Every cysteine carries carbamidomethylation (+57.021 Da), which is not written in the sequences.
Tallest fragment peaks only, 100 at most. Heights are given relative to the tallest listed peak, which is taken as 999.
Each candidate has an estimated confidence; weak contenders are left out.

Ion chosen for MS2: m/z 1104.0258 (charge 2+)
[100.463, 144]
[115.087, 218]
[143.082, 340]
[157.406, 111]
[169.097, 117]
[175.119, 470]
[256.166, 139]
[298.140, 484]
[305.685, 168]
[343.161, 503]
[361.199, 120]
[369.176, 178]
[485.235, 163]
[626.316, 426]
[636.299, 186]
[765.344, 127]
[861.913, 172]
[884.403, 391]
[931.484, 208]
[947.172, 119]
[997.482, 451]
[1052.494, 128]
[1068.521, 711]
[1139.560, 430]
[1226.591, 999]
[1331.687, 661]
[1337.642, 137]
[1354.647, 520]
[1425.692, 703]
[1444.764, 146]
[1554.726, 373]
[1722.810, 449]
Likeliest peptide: (carb)-VIDNPAEAQSAALEEGHAWR
Confidence in the match: 55%
Could also be: other (45%)
Precursor neutral mass: 2206.037 Da
Explained peaks:
mz,ion
115.087,a1
143.082,b1
169.097,int(PA)
175.119,y1
256.166,b2
298.140,int(PAE)
343.161,int(IDN)
361.199,y2
369.176,int(PAEA)
485.235,b4
626.316,y5
636.299,b6-NH3
765.344,b7-NH3
861.913,y16²⁺
884.403,y7
997.482,y8
1068.521,y9
1139.560,y10
1226.591,y11
1354.647,y12
1425.692,y13
1554.726,y14
1722.810,y16

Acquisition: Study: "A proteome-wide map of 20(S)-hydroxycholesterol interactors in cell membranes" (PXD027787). Derived from Mus musculus. Experimental condition: strain: NIH3T3; material: cell lysate; extract: biotinylated 20(S)-hydroxycholesterol probe pulldown. Cleavage enzyme: trypsin. Ions fragmented via HCD.